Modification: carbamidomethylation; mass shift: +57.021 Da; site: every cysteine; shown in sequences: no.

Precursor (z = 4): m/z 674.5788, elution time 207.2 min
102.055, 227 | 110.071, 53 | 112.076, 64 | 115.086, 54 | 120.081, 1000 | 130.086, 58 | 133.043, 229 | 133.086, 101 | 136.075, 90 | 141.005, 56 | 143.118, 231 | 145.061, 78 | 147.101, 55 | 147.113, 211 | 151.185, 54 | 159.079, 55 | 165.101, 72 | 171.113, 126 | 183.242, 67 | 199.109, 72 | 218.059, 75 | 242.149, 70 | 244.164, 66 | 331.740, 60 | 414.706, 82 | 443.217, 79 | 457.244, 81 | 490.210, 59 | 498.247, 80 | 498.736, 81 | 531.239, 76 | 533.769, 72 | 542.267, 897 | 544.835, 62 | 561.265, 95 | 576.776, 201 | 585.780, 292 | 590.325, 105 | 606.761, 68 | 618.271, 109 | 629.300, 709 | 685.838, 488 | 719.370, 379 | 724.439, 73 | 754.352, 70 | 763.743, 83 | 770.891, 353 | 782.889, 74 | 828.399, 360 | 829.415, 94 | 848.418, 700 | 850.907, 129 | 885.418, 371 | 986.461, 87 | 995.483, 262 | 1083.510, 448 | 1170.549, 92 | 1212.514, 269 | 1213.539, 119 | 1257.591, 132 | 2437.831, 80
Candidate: (+42.01)-KYQKEEFCGLLSSPTGPLSSCHK
Conf.: secure, 99%
Molecular formula: C117H183N31O38S2
Theoretical neutral mass: 2694.2782 Da
Error: +2.9 ppm
From protein: IgGFc-binding protein (FCGBP, Q9Y6R7)
Observed mass: 2694.286 Da
Stretches of unproven order: Y2-K4, P17-L18, S20-H22
Ions assigned:
102.055, 227 [immonium E] | 110.071, 53 [immonium H] | 112.076, 64 [?] | 115.086, 54 [?] | 120.081, 1000 [immonium F] | 130.086, 58 [y1-NH3] | 133.043, 229 [immonium C(cam)] | 133.086, 101 [?] | 136.075, 90 [immonium Y] | 141.005, 56 [?] | 143.118, 231 [a1] | 145.061, 78 [?] | 147.101, 55 [?] | 147.113, 211 [y1] | 151.185, 54 [?] | 159.079, 55 [b2-NH3²⁺] | 165.101, 72 [?] | 171.113, 126 [b1] | 183.242, 67 [?] | 199.109, 72 [internal PT] | 218.059, 75 [internal CG] | 242.149, 70 [?] | 244.164, 66 [?] | 331.740, 60 [?] | 414.706, 82 [y7²⁺] | 443.217, 79 [y8²⁺] | 457.244, 81 [?] | 490.210, 59 [?] | 498.247, 80 [b7²⁺] | 498.736, 81 [?] | 531.239, 76 [y4] | 533.769, 72 [?] | 542.267, 897 [y10²⁺] | 544.835, 62 [?] | 561.265, 95 [?] | 576.776, 201 [y11-H2O²⁺] | 585.780, 292 [y11²⁺] | 590.325, 105 [b4] | 606.761, 68 [b9²⁺] | 618.271, 109 [y5] | 629.300, 709 [y12²⁺] | 685.838, 488 [y13²⁺] | 719.370, 379 [b5] | 724.439, 73 [?] | 754.352, 70 [b12-H2O²⁺] | 763.743, 83 [?] | 770.891, 353 [y15²⁺] | 782.889, 74 [?] | 828.399, 360 [y7] | 829.415, 94 [?] | 848.418, 700 [b6] | 850.907, 129 [y16²⁺] | 885.418, 371 [y8] | 986.461, 87 [y9] | 995.483, 262 [b7] | 1083.510, 448 [y10] | 1170.549, 92 [y11] | 1212.514, 269 [b9] | 1213.539, 119 [?] | 1257.591, 132 [y12] | 2437.831, 80 [?]

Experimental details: Derived from Homo sapiens. Cleavage enzyme: trypsin. The method of fragmentation was HCD.